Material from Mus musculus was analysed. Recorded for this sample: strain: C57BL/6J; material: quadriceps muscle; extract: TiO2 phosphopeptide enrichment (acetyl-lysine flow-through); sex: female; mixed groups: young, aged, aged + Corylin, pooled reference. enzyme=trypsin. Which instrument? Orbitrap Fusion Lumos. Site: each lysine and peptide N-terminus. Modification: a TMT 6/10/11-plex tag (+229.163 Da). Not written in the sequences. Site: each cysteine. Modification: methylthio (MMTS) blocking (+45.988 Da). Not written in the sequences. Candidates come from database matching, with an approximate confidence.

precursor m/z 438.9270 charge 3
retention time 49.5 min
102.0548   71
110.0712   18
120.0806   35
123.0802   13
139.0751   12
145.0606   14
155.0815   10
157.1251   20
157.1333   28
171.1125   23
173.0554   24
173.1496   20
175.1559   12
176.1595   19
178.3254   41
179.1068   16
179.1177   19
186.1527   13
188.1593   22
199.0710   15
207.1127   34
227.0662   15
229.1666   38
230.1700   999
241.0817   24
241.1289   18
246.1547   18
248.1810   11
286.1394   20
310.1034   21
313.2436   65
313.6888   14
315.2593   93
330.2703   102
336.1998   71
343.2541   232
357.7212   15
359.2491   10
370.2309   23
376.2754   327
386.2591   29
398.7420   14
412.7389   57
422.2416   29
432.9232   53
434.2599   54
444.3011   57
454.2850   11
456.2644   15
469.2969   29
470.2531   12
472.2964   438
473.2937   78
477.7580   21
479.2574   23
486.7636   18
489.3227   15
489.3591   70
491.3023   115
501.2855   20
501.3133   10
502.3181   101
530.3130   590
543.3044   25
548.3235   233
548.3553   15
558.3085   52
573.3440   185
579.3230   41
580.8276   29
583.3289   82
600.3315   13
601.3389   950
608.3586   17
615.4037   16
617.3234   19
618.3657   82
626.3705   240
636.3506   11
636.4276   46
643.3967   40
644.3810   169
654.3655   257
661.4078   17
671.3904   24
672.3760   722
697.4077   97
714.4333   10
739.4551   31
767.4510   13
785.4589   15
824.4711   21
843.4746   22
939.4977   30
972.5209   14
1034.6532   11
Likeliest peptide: IEEALGD(-h2o)K
Probability correct: 0.25
Next best: IEE(-h2o)ALGDK - 0.05
The site of the modification is ambiguous.
Observed mass: 1313.759 Da
Fragment assignments for the first candidate:
* 230.1700 = cleaved tag
* 601.3389 = b3+
* 672.3760 = b4+
* 530.3130 = y3+
* 472.2964 = b2+
* 376.2754 = y1+
* 654.3655 = b4-H2O+
* 626.3705 = y4-NH3+
* 343.2541 = b1+
* 573.3440 = a3+
* 644.3810 = a4+
* 697.4077 = y5-NH3+
* 315.2593 = a1+
* 583.3289 = b3-H2O+
* 473.2937 = y2+
* 102.0548 = immonium E
* 444.3011 = a2+
* 432.9232 = precursor-H2O+++
* 643.3967 = y4+
* 939.4977 = b7+
* 422.2416 = y6++
* 171.1125 = int. LG
* 843.4746 = y6+
* 824.4711 = b6-H2O+
* 477.7580 = y7-H2O++
* 486.7636 = y7++
* 456.2644 = y2-NH3+
* 357.7212 = y5++
* 785.4589 = b5+
* 972.5209 = y7+
* 313.6888 = y4-NH3++
* 767.4510 = b5-H2O+
* 454.2850 = b2-H2O+
* 359.2491 = y1-NH3+
* 714.4333 = y5+